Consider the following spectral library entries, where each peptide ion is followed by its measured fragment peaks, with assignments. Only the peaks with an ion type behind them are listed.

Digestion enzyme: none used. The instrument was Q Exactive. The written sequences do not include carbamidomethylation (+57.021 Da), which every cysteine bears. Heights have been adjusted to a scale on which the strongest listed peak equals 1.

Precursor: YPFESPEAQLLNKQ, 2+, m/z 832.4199
147.077   0.208 (y1)
217.133   0.185 (internal PF-CO)
228.134   0.170 (internal LN)
233.129   0.550 (a2)
243.145   0.582 (internal NK)
245.129   0.639 (internal PF)
261.123   1.000 (b2)
275.172   0.504 (y2)
298.140   0.390 (internal PEA)
372.188   0.147 (y3-NH3)
374.171   0.576 (internal PFE)
389.216   0.461 (y3)
408.192   0.242 (b3)
426.199   0.182 (internal PEAQ)
461.204   0.183 (internal PFES)
502.299   0.399 (y4)
537.235   0.403 (b4)
615.386   0.150 (y5)
624.267   0.166 (b5)
750.890   0.154 (y13(2+))
921.403   0.162 (b8)
1040.573   0.808 (y9)
1127.607   0.658 (y10)
Probability: 99%

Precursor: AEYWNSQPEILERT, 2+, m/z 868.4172
159.092   0.155 (imm(W))
173.092   0.055 (a2)
199.108   0.077 (internal PE-CO)
201.087   0.169 (b2)
227.102   0.294 (internal PE)
276.167   0.076 (y2)
301.130   0.051 (internal WN)
322.155   0.088 (internal YW-CO)
340.187   0.122 (internal PEI)
350.150   0.153 (internal YW)
364.150   0.142 (b3)
405.209   0.062 (y3)
464.193   0.028 (internal YWN)
518.294   0.206 (y4)
550.230   0.061 (b4)
631.377   0.116 (y5)
664.271   0.044 (b5)
857.473   1.000 (y7)
968.501   0.054 (y8-NH3)
985.532   0.141 (y8)
1072.564   0.385 (y9)
1169.580   0.090 (y10-NH3)
1186.607   0.407 (y10)
1372.691   0.140 (y11)
Probability: 99%

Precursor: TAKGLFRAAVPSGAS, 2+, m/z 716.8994
145.097   0.062 (a2)
157.097   0.073 (internal PS-CO)
167.082   0.060 (internal PS-H2O)
173.092   0.036 (b2)
185.092   0.112 (internal PS)
216.098   0.085 (y3-H2O)
224.103   0.086 (internal PSG-H2O)
242.114   0.189 (internal PSG)
313.151   0.255 (internal PSGA)
321.140   0.034 (y4)
400.183   0.091 (y5-H2O)
418.194   0.663 (y5)
458.773   0.035 (b9(2+))
517.263   0.034 (y6)
556.833   0.058 (b11(2+))
600.345   0.034 (b12(2+))
628.859   0.067 (b13(2+))
664.377   0.059 (b14(2+))
888.540   0.065 (a9)
916.535   0.150 (b9)
962.507   0.145 (y10)
987.610   0.522 (a10)
1015.605   1.000 (b10)
1075.586   0.064 (y11)
1132.612   0.457 (y12)
1199.690   0.065 (b12)
1256.709   0.057 (b13)
Probability: 99%

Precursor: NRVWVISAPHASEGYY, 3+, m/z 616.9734
159.092   0.093 (imm(W))
182.081   1.000 (y1)
207.125   0.108 (internal PH-CO)
235.119   0.321 (internal PH)
342.227   0.078 (a3)
419.240   0.102 (b7-H2O(2+))
579.253   0.265 (internal PHASEG)
580.820   0.606 (b10(2+))
627.372   0.102 (a5)
650.852   0.090 (b12-H2O(2+))
655.366   0.441 (b5)
659.853   0.118 (b12(2+))
724.380   0.127 (b13(2+))
743.882   0.122 (b14-H2O(2+))
752.889   0.640 (b14(2+))
768.453   0.136 (b6)
898.524   0.320 (a8)
926.521   0.965 (b8)
1023.584   0.090 (b9)
1160.642   0.249 (b10)
Probability: 99%